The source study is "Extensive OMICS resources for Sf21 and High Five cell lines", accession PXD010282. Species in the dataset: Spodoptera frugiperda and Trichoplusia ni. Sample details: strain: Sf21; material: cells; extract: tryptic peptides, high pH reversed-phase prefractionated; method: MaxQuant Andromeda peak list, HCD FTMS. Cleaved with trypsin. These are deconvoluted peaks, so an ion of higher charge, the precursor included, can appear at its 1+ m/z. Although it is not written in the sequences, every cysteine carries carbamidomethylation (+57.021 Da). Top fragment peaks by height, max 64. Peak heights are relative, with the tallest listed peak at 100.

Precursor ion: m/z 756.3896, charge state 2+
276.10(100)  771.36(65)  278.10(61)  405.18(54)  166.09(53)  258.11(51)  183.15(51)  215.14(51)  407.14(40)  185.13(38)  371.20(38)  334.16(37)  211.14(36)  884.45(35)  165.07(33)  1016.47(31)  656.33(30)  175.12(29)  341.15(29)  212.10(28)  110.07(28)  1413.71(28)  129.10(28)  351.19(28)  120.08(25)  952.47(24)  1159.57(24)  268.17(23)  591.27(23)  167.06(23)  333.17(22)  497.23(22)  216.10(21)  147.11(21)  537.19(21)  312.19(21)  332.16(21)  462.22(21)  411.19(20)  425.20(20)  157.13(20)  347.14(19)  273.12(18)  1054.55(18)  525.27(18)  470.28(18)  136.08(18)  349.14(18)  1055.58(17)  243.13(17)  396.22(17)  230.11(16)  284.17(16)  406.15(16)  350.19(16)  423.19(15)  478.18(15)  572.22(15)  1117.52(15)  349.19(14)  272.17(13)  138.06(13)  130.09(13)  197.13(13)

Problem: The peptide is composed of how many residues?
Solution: It has 14 residues.

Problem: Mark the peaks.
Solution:
y1 +K 147.11
y2 +H 284.17
y3 +S 371.20
y4 +V 470.28
y6 +AD 656.33
y7 +N[Deamidated] 771.36
y8 +I 884.45
y10 +GL 1054.55
b2 +EL 243.13
y1-H2O 129.10
y1-NH3 130.09
b5-H2O 497.23
a2 215.14
SQG internal 273.12
imm H 110.07

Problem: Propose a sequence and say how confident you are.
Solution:
* ELSQGLIN[Deamidated]ADVSHK [almost certain, 99%]

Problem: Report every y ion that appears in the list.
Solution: y1, y2, y3, y4, y6, y7, y8 and y10.

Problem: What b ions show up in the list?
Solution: b2.